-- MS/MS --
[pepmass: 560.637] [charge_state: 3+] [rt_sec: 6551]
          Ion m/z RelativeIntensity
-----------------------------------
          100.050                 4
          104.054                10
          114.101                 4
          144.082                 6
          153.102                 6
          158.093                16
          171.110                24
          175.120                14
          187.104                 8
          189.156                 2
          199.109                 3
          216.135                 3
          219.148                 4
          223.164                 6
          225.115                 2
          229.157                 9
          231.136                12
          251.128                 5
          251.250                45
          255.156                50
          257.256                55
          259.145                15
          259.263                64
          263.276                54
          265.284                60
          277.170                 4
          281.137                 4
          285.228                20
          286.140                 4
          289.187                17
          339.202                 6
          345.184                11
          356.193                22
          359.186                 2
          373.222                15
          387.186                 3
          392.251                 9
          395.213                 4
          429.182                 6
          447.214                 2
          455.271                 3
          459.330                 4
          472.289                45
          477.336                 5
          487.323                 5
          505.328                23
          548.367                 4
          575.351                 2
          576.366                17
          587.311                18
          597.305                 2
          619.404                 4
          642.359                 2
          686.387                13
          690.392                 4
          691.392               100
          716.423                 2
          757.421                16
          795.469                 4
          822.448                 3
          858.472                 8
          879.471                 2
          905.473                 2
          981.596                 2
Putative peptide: (tmtpro)-SLADMTAVDVPTR, confident
Elemental formula: C65[13C]7H123N17[15N]2O24S; Calculated mass: 1678.8885 Da; Bond coverage: 11 of 12; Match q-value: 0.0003; Species: Cricetulus griseus; Precursor neutral mass: 1678.889 Da
Assigned peaks:
* 104.05 = imm M
* 158.09 = y1-NH3
* 175.12 = y1
* 199.11 = internal-PT
* 259.15 = y2-NH3
* 286.14 = internal-AVD
* 356.19 = y3-NH3
* 373.22 = y3
* 387.19 = internal-TAVD
* 392.25 = b1
* 472.29 = y4
* 477.34 = a2
* 487.32 = b2-H2O
* 505.33 = b2
* 548.37 = a3
* 576.37 = b3
* 587.31 = y5
* 686.39 = y6
* 691.39 = b4
* 757.42 = y7
* 822.45 = b5
* 858.47 = y8
* 905.47 = b6-H2O

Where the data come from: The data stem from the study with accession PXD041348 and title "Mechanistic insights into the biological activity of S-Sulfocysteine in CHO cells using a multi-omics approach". Source species: Cricetulus griseus. Sample conditions: run type: fraction series; strain: CHO-K1 GS; material: cells; extract: tryptic peptides, high pH reversed-phase fraction; fraction: fraction 2. The proteins had been digested by trypsin. Tandem mass spectra were obtained on timsTOF Pro.